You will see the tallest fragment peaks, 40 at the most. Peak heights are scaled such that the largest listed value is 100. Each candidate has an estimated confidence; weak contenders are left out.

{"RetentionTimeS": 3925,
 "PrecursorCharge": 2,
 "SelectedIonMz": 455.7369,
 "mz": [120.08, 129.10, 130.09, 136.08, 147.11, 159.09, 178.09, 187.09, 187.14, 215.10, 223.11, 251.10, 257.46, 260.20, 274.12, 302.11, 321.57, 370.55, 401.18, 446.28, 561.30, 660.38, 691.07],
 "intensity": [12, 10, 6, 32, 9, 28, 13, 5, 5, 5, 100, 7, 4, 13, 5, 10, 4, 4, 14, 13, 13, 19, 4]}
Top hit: SYVDWIK (confidence 99%)
Modifications: none
Elemental formula: C44H63N9O12
Error: -0.4 ppm
Share of listed intensity explained: 85%
Cleavages seen: 5 of 6
Order not shown by the fragments: S1-Y2
Ion assignments: 223.11 a2+, 136.08 Y immonium, 159.09 W immonium, 660.38 y5+, 401.18 internal VDW, 561.30 y4+, 446.28 y3+, 260.20 y2+, 129.10 y1-H2O+, 302.11 internal DW, 147.11 y1+, 251.10 b2+, 130.09 y1-NH3+, 215.10 internal VD, 274.12 internal DW-CO

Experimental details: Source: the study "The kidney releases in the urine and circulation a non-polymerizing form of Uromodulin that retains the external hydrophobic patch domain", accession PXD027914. Taxonomy: Homo sapiens. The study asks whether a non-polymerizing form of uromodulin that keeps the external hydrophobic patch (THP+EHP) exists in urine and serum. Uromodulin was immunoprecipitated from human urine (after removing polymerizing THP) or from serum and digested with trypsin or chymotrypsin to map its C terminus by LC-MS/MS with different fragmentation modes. Sample conditions: material: urine; method: Orbitrap Exploris 480, FAIMS 3 compensation voltages, 180 min gradient. Proteins were proteolysed with trypsin. Fragmentation used: HCD.